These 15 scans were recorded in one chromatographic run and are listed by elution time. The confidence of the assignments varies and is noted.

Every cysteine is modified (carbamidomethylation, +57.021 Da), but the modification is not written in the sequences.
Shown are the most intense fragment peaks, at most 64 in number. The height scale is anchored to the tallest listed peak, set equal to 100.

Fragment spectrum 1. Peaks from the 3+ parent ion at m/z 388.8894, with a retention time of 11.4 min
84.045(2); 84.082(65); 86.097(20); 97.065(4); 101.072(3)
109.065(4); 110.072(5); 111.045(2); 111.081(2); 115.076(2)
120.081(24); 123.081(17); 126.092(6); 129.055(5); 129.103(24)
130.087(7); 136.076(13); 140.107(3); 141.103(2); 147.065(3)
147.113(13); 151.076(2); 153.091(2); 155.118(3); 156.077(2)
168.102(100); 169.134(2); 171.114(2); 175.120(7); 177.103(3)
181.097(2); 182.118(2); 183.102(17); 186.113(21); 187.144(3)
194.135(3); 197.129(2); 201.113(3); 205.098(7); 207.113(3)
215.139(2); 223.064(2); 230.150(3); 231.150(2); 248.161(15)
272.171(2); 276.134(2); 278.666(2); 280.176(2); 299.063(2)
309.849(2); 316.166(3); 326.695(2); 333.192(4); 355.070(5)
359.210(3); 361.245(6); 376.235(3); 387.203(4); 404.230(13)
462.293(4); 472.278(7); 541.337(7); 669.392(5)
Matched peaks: no assignments
Best candidate: none found

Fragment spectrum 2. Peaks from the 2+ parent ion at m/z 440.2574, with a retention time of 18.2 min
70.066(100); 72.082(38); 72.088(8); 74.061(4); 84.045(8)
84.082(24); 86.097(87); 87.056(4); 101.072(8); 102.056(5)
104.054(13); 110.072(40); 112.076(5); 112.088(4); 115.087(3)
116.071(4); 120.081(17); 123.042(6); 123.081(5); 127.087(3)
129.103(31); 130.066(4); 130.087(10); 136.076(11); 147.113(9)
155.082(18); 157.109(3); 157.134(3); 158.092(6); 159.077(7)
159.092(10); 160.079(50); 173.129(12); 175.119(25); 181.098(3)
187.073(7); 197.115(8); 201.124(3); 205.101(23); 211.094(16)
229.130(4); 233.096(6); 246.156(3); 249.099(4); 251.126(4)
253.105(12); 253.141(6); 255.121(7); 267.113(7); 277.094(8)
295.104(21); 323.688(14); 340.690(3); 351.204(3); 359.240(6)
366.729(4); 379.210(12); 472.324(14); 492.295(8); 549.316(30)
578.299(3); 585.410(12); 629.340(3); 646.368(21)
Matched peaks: no assignments
Best candidate: none found

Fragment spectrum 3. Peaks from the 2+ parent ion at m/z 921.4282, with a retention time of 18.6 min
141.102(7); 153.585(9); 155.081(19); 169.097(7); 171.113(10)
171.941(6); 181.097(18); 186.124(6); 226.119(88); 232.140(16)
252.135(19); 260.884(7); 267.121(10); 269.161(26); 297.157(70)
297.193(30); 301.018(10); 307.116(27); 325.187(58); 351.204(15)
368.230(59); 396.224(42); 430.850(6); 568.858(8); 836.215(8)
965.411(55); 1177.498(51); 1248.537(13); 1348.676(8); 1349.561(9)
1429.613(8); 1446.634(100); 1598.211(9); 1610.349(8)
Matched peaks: no assignments
Best candidate: none found

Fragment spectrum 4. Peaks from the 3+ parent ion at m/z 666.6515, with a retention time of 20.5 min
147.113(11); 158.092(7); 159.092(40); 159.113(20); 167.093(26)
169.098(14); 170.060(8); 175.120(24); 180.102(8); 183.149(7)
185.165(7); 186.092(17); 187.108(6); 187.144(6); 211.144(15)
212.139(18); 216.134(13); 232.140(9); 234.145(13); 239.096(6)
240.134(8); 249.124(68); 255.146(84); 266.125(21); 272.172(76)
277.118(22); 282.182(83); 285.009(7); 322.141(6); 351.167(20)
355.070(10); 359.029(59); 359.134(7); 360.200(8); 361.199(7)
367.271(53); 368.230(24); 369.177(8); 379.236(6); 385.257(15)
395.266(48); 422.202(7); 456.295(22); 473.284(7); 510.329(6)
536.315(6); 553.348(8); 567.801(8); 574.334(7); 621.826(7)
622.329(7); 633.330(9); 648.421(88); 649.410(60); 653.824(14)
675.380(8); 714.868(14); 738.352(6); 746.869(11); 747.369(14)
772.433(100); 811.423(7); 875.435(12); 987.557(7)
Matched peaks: no assignments
Best candidate: no peptide assigned

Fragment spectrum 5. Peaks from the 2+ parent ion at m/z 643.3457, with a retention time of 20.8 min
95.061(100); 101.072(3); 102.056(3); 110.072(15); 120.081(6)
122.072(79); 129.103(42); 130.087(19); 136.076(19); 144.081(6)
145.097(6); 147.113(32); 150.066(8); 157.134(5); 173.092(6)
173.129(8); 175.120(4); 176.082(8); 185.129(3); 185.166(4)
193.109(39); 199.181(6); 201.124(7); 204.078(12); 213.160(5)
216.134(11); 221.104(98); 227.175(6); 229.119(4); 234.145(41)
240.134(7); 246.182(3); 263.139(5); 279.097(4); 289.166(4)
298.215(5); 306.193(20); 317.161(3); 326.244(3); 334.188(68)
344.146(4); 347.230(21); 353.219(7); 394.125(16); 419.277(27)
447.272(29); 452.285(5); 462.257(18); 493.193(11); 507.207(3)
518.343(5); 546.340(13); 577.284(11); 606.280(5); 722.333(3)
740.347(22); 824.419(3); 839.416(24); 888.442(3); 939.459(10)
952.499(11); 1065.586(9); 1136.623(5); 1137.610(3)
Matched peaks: no assignments
Best candidate: unassigned

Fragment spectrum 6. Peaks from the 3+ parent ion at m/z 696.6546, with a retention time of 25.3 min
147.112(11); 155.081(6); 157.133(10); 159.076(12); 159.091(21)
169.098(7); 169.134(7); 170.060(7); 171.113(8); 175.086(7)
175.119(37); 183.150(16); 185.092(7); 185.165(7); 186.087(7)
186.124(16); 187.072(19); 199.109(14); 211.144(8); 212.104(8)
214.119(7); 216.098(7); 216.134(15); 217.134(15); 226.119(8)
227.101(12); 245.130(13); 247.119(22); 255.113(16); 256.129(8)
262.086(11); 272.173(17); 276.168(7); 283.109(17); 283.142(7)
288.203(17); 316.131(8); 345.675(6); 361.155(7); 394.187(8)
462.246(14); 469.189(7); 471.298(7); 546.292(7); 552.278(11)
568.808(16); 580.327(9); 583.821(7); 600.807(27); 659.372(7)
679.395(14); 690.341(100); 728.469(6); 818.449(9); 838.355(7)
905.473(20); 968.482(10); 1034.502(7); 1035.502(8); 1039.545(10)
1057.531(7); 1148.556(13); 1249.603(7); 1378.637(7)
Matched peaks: no assignments
Best candidate: unknown

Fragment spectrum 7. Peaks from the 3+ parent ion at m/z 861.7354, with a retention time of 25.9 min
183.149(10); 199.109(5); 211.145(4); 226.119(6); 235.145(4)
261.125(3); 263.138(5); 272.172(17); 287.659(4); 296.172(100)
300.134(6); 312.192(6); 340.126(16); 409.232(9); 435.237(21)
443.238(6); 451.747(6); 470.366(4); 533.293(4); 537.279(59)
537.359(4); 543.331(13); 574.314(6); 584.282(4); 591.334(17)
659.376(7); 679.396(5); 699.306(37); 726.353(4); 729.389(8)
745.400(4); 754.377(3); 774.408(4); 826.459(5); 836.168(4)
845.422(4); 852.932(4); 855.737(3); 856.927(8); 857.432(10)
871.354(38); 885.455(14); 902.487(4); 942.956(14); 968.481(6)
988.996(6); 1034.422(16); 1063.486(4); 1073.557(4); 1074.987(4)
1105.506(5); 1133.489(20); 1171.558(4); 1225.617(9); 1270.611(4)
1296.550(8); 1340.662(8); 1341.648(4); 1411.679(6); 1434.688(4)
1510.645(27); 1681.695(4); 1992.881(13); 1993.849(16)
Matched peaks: no assignments
Best candidate: none found

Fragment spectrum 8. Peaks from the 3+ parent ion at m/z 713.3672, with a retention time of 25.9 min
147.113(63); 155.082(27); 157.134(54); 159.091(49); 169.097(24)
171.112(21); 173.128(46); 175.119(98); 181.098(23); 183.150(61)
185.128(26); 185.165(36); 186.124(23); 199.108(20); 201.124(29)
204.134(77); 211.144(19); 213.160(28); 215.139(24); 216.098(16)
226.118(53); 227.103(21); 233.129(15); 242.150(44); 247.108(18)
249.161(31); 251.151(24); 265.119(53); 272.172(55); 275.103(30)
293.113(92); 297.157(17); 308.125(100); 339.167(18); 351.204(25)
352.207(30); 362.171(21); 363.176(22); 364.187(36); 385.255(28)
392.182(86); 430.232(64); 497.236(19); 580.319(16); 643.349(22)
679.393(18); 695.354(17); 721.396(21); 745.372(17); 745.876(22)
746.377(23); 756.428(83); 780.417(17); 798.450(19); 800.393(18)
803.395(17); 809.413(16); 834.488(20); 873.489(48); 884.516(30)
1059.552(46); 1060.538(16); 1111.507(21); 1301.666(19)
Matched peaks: no assignments
Best candidate: no confident match

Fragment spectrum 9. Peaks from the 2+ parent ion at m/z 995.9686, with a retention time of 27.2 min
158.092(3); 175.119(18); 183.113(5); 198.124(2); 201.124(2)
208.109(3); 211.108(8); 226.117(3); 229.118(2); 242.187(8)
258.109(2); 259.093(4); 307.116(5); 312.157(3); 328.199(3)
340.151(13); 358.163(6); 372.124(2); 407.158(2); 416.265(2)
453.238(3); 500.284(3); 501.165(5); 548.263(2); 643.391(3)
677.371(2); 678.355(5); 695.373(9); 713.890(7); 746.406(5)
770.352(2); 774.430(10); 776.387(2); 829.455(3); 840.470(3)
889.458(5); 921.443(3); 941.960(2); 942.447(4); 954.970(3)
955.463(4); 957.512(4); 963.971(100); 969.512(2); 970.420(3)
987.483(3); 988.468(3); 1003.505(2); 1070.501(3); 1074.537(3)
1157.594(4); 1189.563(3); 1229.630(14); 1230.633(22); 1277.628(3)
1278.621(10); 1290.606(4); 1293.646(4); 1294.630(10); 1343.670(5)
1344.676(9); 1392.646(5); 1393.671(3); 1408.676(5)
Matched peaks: [(175.119, "y1"), (416.265, "y4"), (746.406, "y8"), (372.124, "b3"), (501.165, "b4"), (770.352, "b6"), (970.420, "b8"), (158.092, "y1-NH3"), (328.199, "y3-NH3"), (500.284, "y5-NH3"), (829.455, "y9-CH4SO"), (957.512, "y10-CH4SO"), (1003.505, "y10-H2O"), (1157.594, "y12-CH4SO"), (963.971, "parent-CH4SO++")]
Best candidate: (-17.03)-QMEEIRAEQM(+15.99)ASATAGLR, probability 90%
Calculated mass: 1989.9248 Da
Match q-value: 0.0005
Organism: Nitrospira moscoviensis
Order not fixed by the main ion series: Q1-E3, I5-R6, A7-E8, Q9-M10, A11-T14, A15-L17
Probable co-eluting peptide: EVELKNPYENMGAQLVR, 2+, precursor 995.51. Ions: b2 229.118, b3 358.163, y6 643.391, y7 774.430, y11 1277.628

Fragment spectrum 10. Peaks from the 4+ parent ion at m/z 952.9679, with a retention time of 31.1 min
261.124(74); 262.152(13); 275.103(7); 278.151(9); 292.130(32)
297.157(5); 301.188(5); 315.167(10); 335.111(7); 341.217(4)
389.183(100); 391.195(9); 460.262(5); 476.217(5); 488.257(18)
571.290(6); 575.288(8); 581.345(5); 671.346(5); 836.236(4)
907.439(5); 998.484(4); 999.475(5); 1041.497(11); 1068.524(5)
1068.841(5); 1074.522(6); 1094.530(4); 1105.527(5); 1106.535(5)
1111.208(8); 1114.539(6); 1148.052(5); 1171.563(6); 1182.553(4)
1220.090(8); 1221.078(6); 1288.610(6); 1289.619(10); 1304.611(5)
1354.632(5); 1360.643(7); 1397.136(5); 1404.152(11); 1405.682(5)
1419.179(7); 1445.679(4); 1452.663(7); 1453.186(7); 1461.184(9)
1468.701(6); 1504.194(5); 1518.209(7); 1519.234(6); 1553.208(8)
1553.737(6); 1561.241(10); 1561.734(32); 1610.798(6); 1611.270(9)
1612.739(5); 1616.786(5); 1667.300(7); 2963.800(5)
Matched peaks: no assignments
Best candidate: unidentified

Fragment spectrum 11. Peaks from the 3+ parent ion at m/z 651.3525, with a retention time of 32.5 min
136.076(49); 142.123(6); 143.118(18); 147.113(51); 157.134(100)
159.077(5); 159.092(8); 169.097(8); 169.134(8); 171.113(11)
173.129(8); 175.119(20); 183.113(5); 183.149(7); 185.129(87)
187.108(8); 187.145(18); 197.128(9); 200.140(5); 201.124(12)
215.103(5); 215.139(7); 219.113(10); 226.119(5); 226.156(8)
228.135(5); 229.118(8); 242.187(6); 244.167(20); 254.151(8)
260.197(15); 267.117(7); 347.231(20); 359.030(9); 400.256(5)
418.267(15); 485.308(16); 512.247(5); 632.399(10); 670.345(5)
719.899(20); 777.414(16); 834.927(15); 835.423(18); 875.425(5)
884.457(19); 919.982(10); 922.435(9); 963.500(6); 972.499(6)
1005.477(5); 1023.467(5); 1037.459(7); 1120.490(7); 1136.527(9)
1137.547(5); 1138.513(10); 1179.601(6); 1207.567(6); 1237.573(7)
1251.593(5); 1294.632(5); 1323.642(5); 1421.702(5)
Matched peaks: no assignments
Best candidate: no confident match

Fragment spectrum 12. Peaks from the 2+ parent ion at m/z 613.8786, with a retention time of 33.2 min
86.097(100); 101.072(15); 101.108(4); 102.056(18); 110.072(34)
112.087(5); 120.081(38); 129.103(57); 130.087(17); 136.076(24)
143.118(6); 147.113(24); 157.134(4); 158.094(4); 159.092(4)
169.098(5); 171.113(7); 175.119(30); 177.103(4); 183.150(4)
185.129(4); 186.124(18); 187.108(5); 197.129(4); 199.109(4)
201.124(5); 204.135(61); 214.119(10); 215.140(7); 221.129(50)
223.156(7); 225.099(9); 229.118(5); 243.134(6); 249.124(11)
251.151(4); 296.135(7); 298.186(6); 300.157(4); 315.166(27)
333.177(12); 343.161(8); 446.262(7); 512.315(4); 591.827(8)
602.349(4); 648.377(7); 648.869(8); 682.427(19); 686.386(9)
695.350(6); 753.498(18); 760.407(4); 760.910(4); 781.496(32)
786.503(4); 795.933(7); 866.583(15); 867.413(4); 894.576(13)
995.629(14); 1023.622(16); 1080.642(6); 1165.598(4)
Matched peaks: no assignments
Best candidate: none found

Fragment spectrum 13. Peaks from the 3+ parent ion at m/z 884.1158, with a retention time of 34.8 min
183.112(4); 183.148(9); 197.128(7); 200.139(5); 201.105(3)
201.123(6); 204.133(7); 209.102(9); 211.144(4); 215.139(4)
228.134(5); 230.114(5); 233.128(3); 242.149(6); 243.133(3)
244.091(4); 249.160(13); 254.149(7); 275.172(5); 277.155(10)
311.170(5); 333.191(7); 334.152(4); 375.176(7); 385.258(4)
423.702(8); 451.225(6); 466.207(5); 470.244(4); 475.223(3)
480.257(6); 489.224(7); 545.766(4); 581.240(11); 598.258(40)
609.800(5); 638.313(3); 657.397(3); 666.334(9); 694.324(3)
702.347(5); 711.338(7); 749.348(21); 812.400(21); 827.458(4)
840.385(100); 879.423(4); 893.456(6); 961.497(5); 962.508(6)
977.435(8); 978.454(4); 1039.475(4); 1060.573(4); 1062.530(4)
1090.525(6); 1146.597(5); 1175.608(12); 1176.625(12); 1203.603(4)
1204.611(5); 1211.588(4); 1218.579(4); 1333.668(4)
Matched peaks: no assignments
Best candidate: no reliable match

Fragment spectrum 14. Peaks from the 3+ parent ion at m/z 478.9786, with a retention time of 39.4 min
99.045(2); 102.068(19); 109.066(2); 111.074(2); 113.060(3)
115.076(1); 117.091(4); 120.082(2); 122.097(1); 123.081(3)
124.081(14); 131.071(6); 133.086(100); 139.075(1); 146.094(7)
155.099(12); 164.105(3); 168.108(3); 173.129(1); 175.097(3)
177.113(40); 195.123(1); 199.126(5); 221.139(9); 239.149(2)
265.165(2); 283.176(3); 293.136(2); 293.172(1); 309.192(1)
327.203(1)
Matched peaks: no assignments
Best candidate: none found

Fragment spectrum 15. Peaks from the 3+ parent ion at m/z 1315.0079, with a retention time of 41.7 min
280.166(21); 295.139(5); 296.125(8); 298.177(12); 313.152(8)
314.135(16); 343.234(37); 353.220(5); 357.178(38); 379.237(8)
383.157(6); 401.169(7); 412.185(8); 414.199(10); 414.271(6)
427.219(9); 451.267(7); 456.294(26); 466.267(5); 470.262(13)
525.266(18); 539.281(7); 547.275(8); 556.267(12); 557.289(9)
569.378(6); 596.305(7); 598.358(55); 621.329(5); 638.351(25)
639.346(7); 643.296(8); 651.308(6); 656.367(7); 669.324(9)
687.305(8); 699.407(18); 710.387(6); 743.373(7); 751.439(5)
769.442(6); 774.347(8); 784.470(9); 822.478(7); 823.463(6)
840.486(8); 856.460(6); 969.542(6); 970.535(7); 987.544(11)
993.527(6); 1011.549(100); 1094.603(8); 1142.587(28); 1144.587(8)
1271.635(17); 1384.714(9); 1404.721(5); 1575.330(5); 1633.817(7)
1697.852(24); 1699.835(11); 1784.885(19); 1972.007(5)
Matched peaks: [(456.294, "y4"), (569.378, "y5"), (784.470, "y7"), (1094.603, "y9"), (1404.721, "y11"), (1633.817, "y13"), (556.267, "b6"), (1972.007, "parent++")]
Best candidate: VPNTGSTYLAYTPGFLINLGETTQFYFYSQIPIAR, probability 60%

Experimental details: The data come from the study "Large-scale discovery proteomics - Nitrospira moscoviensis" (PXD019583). The material is from Nitrospira moscoviensis. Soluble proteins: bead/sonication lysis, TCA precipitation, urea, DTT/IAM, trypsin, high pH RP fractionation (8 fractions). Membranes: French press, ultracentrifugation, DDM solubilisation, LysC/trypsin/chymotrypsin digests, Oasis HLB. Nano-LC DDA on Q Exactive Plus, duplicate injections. Experimental condition: strain: M-1; genome: NZ_CP011801.1; material: cells; medium: NOB mineral salts medium with nitrite; setting: membrane bioreactor, steady state; extract: membrane protein fraction (DDM solubilised). The peptides come from proteins digested with trypsin.